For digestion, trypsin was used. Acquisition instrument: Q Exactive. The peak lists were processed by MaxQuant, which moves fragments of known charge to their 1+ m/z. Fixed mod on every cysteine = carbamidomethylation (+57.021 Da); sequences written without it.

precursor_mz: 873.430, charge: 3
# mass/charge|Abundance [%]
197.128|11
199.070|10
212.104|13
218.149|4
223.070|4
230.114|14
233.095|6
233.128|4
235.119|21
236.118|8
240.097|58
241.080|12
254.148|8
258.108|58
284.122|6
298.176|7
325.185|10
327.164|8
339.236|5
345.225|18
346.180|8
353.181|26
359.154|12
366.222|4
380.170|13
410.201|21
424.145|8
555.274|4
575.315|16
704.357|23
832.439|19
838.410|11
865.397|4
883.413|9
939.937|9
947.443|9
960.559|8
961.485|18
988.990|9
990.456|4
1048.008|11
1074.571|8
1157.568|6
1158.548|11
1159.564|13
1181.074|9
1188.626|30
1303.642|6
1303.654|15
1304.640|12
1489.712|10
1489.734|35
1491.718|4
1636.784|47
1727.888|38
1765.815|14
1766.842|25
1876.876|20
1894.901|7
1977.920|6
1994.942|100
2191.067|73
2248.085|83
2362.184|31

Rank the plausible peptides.
EQLGPVTQEFWDNLEKETEGLR (confidence 0.99)

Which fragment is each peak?
345.225 [y3+], 575.315 [y5+], 704.357 [y6+], 832.439 [y7+], 961.485 [y8+], 1074.571 [y9+], 1188.626 [y10+], 1303.654 [y11+], 1489.734 [y12+], 1636.784 [y13+], 1765.815 [y14+], 883.413 [y14++], 947.443 [y15++], 1994.942 [y16+], 2191.067 [y18+], 2248.085 [y19+], 1181.074 [y20++], 258.108 [b2+], 1876.876 [y15-NH3+], 1977.920 [y16-NH3+], 988.990 [y16-H2O++], 240.097 [b2-H2O+], 241.080 [b2-NH3+], 353.181 [b3-H2O+], 410.201 [b4-H2O+], 230.114 [a2+], 197.128 [int. PV], 254.148 [int. GPV], 298.176 [int. PVT], 359.154 [int. TQE], 555.274 [int. PVTQE]

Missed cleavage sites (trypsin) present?
missed=1; after K16.

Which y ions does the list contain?
y3, y5, y6, y7, y8, y9, y10, y11, y12, y13, y14, y15, y16, y18, y19 and y20.